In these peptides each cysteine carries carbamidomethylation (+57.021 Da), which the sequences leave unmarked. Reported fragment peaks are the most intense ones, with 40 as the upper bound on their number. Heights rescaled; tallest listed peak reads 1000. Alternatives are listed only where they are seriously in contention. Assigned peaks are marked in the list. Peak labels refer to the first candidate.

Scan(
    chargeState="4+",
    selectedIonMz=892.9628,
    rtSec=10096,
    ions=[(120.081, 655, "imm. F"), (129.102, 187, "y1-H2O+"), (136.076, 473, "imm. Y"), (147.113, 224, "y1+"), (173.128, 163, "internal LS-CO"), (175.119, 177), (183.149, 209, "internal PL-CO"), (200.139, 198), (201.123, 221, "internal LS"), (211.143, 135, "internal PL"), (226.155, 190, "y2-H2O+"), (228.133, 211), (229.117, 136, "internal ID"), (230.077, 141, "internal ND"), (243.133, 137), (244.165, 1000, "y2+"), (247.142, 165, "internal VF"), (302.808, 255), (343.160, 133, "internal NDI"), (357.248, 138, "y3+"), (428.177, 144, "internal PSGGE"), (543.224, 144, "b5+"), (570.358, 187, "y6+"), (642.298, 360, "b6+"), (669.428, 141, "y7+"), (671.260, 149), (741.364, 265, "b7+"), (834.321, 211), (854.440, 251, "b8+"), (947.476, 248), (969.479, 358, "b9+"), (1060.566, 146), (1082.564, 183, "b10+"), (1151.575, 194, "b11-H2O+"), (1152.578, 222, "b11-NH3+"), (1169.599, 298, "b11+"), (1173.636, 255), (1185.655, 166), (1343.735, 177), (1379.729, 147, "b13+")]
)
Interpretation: GQYGHVVIDLSPLPSGGEENYVFVNDIVGGVIPK [high]
Precursor error: -0.8 ppm; Intensity explained: 75%; Bonds covered: 13 of 33; Protein: Elongation factor G (fusA, B4EYV7); Protein positions: 513-546; Taxon: Proteus mirabilis; Measured neutral mass: 3567.822 Da

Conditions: The study's record names Candida albicans and Proteus mirabilis HI4320. Experimental condition: strain: HI4320; medium: KBM cell culture medium; treatment: none (unconditioned medium); time: 5 h. The protein sample was treated with trypsin for digestion. Note that the instrument was Q Exactive HF.